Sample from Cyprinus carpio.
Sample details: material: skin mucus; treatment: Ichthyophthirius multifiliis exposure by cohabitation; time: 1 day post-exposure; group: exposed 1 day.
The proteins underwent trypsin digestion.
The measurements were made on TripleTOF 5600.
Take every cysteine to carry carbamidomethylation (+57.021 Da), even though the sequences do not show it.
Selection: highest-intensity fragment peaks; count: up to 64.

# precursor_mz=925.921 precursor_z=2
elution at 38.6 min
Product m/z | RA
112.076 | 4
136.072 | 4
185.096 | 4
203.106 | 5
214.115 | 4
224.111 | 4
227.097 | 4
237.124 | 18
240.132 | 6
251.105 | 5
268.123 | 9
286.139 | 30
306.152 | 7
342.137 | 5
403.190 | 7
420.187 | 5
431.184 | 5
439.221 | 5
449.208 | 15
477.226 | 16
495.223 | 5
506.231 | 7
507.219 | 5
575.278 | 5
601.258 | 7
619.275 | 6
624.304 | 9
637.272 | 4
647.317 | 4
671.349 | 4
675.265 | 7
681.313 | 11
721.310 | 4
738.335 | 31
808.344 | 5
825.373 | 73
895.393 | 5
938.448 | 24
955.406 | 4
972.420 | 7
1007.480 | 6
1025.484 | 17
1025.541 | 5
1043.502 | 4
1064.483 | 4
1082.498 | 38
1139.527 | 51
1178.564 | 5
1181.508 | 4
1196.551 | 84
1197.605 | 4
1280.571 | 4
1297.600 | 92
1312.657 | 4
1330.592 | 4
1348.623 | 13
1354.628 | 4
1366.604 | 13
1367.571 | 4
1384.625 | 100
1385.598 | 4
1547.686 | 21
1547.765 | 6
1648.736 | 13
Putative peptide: TTTYSTGGGSLSGGFGGGMR 0.99
Modifications: none
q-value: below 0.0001
Observed mass: 1849.827 Da
Order not shown by the fragments: G16-R20
Explained peaks: 477.226 (y5), 624.304 (y6), 681.313 (y7), 738.335 (y8), 825.373 (y9), 938.448 (y10), 1025.484 (y11), 1082.498 (y12), 1139.527 (y13), 1196.551 (y14), 1297.600 (y15), 1384.625 (y16), 1547.686 (y17), 1648.736 (y18), 203.106 (b2), 721.310 (y8-NH3), 1007.480 (y11-H2O), 1064.483 (y12-H2O), 1280.571 (y15-NH3), 1366.604 (y16-H2O), 286.139 (b3-H2O), 449.208 (b4-H2O), 637.272 (b6-H2O), 808.344 (b9-H2O), 895.393 (b10-H2O)